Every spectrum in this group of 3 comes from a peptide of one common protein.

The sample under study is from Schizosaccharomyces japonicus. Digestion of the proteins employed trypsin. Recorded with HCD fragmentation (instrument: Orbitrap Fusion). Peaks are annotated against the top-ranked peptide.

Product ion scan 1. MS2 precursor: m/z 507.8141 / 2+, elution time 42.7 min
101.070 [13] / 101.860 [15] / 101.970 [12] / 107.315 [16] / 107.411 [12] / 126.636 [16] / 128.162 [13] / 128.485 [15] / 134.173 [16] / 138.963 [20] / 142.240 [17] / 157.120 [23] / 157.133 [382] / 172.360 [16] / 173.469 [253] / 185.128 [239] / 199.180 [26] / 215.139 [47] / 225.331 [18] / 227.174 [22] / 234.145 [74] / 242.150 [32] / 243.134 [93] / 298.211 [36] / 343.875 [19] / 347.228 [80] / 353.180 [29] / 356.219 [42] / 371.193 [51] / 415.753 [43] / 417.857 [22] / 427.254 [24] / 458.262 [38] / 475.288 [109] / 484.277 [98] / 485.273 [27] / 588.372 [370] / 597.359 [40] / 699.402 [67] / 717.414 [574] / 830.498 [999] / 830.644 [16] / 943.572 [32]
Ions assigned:
ion	m/z
immonium Q	101.070
a2	157.133
b2	185.128
LL-CO internal	199.180
LE-CO internal	215.139
LL internal	227.174
y2	234.145
LQ internal	242.150
LE internal	243.134
b3	298.211
y3	347.228
ELQ-H2O internal	353.180
LLE internal	356.219
ELQ internal	371.193
y7^2+	415.753
b4	427.254
y4-NH3	458.262
y4	475.288
LELQ internal	484.277
y5	588.372
y6-H2O	699.402
y6	717.414
y7	830.498
y8	943.572
Interpretation: ALLELQISK (0.99)

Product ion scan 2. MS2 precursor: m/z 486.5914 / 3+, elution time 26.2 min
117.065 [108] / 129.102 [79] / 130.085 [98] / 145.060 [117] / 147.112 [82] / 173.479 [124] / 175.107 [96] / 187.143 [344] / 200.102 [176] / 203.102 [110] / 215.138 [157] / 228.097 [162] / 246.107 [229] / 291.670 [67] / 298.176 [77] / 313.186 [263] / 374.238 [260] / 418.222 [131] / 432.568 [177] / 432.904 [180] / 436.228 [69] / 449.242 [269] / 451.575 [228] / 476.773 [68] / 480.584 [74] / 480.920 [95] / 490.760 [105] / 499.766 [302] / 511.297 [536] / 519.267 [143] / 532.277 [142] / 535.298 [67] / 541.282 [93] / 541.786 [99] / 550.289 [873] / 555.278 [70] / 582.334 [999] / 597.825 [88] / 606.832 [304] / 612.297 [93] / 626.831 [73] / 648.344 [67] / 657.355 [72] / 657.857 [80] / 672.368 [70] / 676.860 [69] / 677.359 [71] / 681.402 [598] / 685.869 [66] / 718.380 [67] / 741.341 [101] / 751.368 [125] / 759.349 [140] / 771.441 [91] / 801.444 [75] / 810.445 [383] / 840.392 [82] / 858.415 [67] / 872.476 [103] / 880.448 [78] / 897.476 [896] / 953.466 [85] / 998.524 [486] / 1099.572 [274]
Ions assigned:
ion	m/z
a2	117.065
y1-H2O	129.102
y1-NH3	130.085
b2	145.060
y1	147.112
TT-CO internal	175.107
TL-CO internal	187.143
TT internal	203.102
TL internal	215.138
b3-H2O	228.097
b3	246.107
y5^2+	291.670
y3	374.238
AHNL internal	436.228
y8^2+	449.242
parent-H2O^3+	480.584
parent-H2O^3+ M+1	480.920
y9-H2O^2+	490.760
y9^2+	499.766
y4	511.297
y10-H2O^2+	541.282
y10-H2O^2+ M+1	541.786
y10^2+	550.289
y5	582.334
y11-H2O^2+	597.825
y11^2+	606.832
y12-H2O^2+	648.344
y12^2+	657.355
y12^2+ M+1	657.857
y13-H2O^2+	676.860
y13-H2O^2+ M+1	677.359
y6	681.402
y13^2+	685.869
b8-H2O	759.349
y7	810.445
b9-H2O	858.415
y8-NH3	880.448
y8	897.476
y9	998.524
y10	1099.572
Interpretation: SGTLTTSEVAHNLK (0.99)

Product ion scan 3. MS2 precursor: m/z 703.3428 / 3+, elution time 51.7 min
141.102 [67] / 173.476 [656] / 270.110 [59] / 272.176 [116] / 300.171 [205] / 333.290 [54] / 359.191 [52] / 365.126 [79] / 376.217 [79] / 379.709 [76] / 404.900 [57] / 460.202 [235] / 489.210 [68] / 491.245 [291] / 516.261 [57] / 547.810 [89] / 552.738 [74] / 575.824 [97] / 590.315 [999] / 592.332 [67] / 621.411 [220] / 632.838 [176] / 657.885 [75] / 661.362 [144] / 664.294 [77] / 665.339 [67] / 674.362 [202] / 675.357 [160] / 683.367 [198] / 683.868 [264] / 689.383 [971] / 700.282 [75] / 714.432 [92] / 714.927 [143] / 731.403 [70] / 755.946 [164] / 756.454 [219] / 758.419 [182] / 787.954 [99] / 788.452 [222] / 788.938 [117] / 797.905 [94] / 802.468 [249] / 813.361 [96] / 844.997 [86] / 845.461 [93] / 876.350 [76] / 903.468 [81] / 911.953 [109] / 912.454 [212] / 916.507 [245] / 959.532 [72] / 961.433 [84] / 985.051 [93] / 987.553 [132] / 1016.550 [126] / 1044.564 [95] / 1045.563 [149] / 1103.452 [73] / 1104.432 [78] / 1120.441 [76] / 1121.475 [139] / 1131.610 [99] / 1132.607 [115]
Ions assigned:
ion	m/z
GPD internal	270.110
a2	272.176
b2	300.171
y3-NH3	359.191
C[+57.0215]FG internal	365.126
y3	376.217
b3	460.202
y4	491.245
y5	590.315
b5	664.294
y13-H2O^2+	665.339
y6	689.383
y7	802.468
y8	916.507
y9	987.553
y10	1044.564
b10-H2O	1103.452
b10	1121.475
y11	1131.610
y11 M+1	1132.607
Interpretation: IWC[+57.0215]FGPDTSGANLVVDQTK (0.99)

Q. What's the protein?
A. Elongation factor 2 (eft2b, B6JXX7).

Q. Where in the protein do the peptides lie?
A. ALLELQISK (163-171), SGTLTTSEVAHNLK (466-479), IWCFGPDTSGANLVVDQTK (633-651).

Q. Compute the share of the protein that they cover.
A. Sequence coverage: 42/842 residues, 5%.